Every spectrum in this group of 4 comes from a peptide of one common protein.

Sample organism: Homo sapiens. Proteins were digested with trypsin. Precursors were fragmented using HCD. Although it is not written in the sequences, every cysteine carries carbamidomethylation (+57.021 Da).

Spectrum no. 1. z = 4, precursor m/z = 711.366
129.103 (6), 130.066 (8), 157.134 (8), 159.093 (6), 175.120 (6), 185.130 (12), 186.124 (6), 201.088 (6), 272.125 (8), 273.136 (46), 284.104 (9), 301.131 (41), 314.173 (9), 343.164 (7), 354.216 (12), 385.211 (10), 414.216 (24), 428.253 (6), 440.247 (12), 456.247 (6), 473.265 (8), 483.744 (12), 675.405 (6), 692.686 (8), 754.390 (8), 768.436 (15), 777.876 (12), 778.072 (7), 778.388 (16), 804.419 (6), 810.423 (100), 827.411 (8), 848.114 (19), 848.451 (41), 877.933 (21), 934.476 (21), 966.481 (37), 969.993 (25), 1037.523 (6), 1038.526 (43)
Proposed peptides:
  NWIPAGKHALTVSYFYDATRNVYR, probability 90%
Explained peaks: 175.120 (y1); 440.247 (y7++); 777.876 (y12++); 827.411 (y13++); 877.933 (y14++); 934.476 (y15++); 969.993 (y16++); 1038.526 (y17++); 692.686 (y17+++); 754.390 (y19+++); 778.072 (y20+++); 810.423 (y21+++); 848.114 (y22+++); 301.131 (b2); 414.216 (b3); 284.104 (b2-NH3); 273.136 (a2); 157.134 (internal-AL-CO); 185.130 (internal-AL); 186.124 (internal-GK); 354.216 (internal-PAGK); 159.093 (immonium W); 848.451 (y22+++ isotope)

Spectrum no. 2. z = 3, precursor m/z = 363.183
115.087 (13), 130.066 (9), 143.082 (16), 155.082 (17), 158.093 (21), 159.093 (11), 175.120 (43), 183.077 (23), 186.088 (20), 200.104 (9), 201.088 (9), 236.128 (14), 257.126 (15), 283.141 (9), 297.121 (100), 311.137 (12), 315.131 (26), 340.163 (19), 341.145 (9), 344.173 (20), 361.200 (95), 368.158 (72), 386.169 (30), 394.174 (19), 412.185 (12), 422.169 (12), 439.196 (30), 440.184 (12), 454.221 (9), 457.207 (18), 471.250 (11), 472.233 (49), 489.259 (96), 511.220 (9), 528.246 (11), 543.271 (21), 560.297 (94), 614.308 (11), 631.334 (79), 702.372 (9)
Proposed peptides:
  EANAAAAQWR, probability 99%
Explained peaks: 175.120 (y1); 361.200 (y2); 489.259 (y3); 560.297 (y4); 631.334 (y5); 702.372 (y6); 201.088 (b2); 315.131 (b3); 386.169 (b4); 457.207 (b5); 528.246 (b6); 158.093 (y1-NH3); 344.173 (y2-NH3); 471.250 (y3-H2O); 472.233 (y3-NH3); 543.271 (y4-NH3); 614.308 (y5-NH3); 183.077 (b2-H2O); 297.121 (b3-H2O); 368.158 (b4-H2O); 439.196 (b5-H2O); 440.184 (b5-NH3); 511.220 (b6-NH3); 115.087 (internal-AA-CO); 143.082 (internal-AA); 186.088 (internal-AN); 200.104 (internal-AQ); 257.126 (internal-ANA); 159.093 (immonium W)

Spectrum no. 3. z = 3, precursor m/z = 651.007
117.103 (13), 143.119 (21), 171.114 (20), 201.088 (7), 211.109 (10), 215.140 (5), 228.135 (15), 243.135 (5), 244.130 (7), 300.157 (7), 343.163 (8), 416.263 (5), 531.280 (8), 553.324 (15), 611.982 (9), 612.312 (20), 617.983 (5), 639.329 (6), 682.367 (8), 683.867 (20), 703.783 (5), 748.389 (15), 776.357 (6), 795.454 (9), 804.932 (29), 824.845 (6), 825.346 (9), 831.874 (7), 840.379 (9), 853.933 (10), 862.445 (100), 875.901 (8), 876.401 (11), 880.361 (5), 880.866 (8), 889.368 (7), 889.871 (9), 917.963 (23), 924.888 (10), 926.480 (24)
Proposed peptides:
  VQDLETRNAELEHQLR, probability 99%
Explained peaks: 416.263 (y3); 553.324 (y4); 682.367 (y5); 795.454 (y6); 683.867 (y11++); 748.389 (y12++); 804.932 (y13++); 862.445 (y14++); 926.480 (y15++); 617.983 (y15+++); 228.135 (b2); 343.163 (b3); 853.933 (y14-NH3++); 917.963 (y15-NH3++); 211.109 (b2-NH3); 201.088 (internal-AE); 215.140 (internal-LE-CO); 243.135 (internal-LE)

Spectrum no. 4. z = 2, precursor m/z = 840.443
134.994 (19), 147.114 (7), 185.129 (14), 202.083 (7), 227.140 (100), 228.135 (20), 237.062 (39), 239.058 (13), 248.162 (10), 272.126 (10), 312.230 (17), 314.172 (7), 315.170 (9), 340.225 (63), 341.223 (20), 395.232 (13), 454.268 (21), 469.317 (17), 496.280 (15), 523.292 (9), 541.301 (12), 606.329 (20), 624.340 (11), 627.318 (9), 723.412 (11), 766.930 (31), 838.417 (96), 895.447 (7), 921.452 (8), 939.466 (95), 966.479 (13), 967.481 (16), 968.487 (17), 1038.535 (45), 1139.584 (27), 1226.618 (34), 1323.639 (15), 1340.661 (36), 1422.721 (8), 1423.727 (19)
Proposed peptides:
  [+42.0106]-AIINSTVTPNMTFTK, probability 99%
Explained peaks: 147.114 (y1); 248.162 (y2); 395.232 (y3); 496.280 (y4); 627.318 (y5); 838.417 (y7); 939.466 (y8); 1038.535 (y9); 1139.584 (y10); 1226.618 (y11); 1340.661 (y12); 227.140 (b2); 340.225 (b3); 454.268 (b4); 541.301 (b5); 921.452 (y8-H2O); 1323.639 (y12-NH3); 523.292 (b5-H2O); 624.340 (b6-H2O); 723.412 (b7-H2O); 312.230 (a3); 202.083 (internal-NS); 228.135 (internal-IN); 315.170 (internal-INS); 341.223 (internal-IIN)

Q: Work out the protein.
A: Homer protein homolog 3 (HOMER3, Q9NSC5).

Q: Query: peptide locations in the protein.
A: NWIPAGKHALTVSYFYDATRNVYR (26-49), AIINSTVTPNMTFTK (58-72), EANAAAAQWR (205-214), VQDLETRNAELEHQLR (297-312).

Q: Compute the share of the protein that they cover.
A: Of the 361 residues in the protein, the peptides cover 65, or 18%.